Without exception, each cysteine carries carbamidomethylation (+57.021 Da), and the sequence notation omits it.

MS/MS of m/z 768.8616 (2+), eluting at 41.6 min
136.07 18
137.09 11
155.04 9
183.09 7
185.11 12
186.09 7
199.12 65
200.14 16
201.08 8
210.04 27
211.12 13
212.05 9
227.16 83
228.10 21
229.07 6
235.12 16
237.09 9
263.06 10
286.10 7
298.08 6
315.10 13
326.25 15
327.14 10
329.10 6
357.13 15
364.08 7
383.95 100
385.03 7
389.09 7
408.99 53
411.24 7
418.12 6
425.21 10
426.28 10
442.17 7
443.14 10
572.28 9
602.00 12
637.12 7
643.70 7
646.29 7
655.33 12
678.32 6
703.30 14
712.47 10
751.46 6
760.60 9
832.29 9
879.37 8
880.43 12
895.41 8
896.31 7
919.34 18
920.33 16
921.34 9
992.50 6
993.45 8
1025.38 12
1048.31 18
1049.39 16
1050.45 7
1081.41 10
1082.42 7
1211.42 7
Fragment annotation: 155.04 y1, 315.10 y2, 443.14 y3, 572.28 y4, 703.30 y5, 832.29 y6, 919.34 y7, 1048.31 y8, 1211.42 y9, 712.47 y11^2, 227.16 b2, 326.25 b3, 425.21 y3-H2O, 199.12 a2, 136.07 imm. Y
Top candidate: ILVYESEMEQCK[Label:13C(6)15N(2)] - 99%
Formula: C59[13C]6H105N13[15N]2O23S2; Calculated monoisotopic mass: 1535.7091 Da; Share of listed intensity explained: 33%; Bond coverage: 11 of 11; Taxon: Saccharomyces cerevisiae; Measured neutral mass: 1535.709 Da; Order not shown by the fragments: none

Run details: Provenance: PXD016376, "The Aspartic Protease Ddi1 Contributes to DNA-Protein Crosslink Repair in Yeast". This sample is of Saccharomyces cerevisiae origin. Recorded for this sample: material: chromatin fraction. Peptides were generated by digestion with trypsin. Note that the data were acquired on Orbitrap Fusion with HCD fragmentation. Fragments were measured at unit resolution, so match them within 0.5 m/z.